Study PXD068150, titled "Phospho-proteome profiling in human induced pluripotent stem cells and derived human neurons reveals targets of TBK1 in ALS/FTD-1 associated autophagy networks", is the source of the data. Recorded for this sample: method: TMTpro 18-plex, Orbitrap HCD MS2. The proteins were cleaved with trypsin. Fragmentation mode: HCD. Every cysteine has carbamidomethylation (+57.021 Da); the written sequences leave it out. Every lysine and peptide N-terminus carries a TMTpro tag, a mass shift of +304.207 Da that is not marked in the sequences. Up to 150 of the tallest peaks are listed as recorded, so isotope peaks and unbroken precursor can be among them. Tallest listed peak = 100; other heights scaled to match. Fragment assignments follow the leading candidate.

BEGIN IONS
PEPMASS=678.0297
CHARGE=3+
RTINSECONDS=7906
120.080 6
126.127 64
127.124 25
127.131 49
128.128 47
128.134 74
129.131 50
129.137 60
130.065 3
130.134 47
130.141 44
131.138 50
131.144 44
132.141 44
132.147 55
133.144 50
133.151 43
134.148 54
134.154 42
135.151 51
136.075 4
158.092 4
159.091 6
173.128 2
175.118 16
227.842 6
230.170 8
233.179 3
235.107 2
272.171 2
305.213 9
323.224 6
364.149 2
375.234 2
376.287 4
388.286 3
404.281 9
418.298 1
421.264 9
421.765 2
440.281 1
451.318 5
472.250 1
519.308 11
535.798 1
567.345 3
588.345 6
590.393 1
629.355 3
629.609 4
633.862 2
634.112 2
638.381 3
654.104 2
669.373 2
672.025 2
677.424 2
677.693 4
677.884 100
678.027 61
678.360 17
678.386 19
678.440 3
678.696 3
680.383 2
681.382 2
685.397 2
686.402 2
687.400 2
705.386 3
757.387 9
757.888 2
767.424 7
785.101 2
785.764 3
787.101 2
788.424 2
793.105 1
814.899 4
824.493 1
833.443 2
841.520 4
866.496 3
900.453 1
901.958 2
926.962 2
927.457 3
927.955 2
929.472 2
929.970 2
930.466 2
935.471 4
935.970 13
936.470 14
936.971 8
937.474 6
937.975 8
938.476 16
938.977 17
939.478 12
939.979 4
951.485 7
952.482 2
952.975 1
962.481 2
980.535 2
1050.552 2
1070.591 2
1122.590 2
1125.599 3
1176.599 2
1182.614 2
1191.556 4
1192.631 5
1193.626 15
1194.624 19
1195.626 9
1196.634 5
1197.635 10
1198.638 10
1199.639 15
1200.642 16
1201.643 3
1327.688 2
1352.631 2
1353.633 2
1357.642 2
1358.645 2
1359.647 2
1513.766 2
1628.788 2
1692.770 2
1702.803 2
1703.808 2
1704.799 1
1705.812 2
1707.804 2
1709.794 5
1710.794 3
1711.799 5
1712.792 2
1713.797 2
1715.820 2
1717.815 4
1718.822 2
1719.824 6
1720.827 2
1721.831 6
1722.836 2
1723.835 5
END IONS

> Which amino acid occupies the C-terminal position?
R = arginine.

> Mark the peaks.
y1 +R at 175.12, y4 +FSK at 841.52, y4²⁺ at 421.26, y6 +ND at 1070.59, y6²⁺ at 535.80, y7 +E at 1199.64, y8 +Q at 1327.69, y9 +W at 1513.77, y9²⁺ at 757.39, y10 +D at 1628.79, y10²⁺ at 814.90, b1 +V at 404.28, b2 +D at 519.31, b3 +W at 705.39, b4 +Q at 833.44, b5 +E at 962.48, b7 +ND at 1191.56, y1-NH3 at 158.09, y2-NH3 at 590.39, y4-NH3 at 824.49, y7-NH3 at 1182.61, a1 at 376.29, p-H2O³⁺ at 672.03, p³⁺ at 678.03, imm F at 120.08, imm W at 159.09, intact tag at 305.21, reporter ion at 126.13, reporter ion at 127.12, reporter ion at 127.13, reporter ion at 128.13, reporter ion at 128.13, reporter ion at 129.13, reporter ion at 129.14, reporter ion at 130.13, reporter ion at 130.14, reporter ion at 131.14, reporter ion at 131.14, reporter ion at 132.14, reporter ion at 132.15, reporter ion at 133.14, reporter ion at 133.15, reporter ion at 134.15, reporter ion at 134.15, reporter ion at 135.15, y4²⁺ M+1 at 421.77, p³⁺ M+1 at 678.36, p³⁺ M+2 at 678.70, y9²⁺ M+1 at 757.89, y7 M+1 at 1200.64, y7 M+2 at 1201.64

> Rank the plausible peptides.
VDWQENDFSKR
Confidence: 99%
Further peaks fit a co-eluting peptide: VYAEVNSLR [z=2] - y3 at 375.23, b2 at 567.35, y5 at 588.35, b3 at 638.38, b4 at 767.42, y7 at 788.42, b5 at 866.50, y8 at 951.49, b6 at 980.54